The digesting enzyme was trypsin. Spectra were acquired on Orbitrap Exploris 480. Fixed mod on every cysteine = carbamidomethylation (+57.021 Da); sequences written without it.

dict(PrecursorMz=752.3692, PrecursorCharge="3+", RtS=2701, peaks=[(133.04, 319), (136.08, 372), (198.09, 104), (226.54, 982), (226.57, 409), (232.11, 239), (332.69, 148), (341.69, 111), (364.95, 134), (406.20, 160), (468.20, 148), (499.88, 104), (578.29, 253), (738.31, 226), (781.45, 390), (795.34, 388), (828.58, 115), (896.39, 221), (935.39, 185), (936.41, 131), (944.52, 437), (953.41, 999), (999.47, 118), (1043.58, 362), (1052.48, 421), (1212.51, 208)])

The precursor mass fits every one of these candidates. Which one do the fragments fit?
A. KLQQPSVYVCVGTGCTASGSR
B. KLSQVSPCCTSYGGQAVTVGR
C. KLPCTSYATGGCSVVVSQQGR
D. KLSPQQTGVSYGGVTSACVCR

Answer: A, KLQQPSVYVCVGTGCTASGSR.

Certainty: near certain, 99%
Fragment matches:
- imm. C(cam), 133.04
- imm. Y, 136.08
- b6-H2O^2, 332.69
- b6^2, 341.69
- y4, 406.20
- y10-H2O^2, 468.20
- y6, 578.29
- y7, 738.31
- b7, 781.45
- y8, 795.34
- y9, 896.39
- y10-H2O, 935.39
- b8, 944.52
- y10, 953.41
- b9, 1043.58
- y11, 1052.48
- y12, 1212.51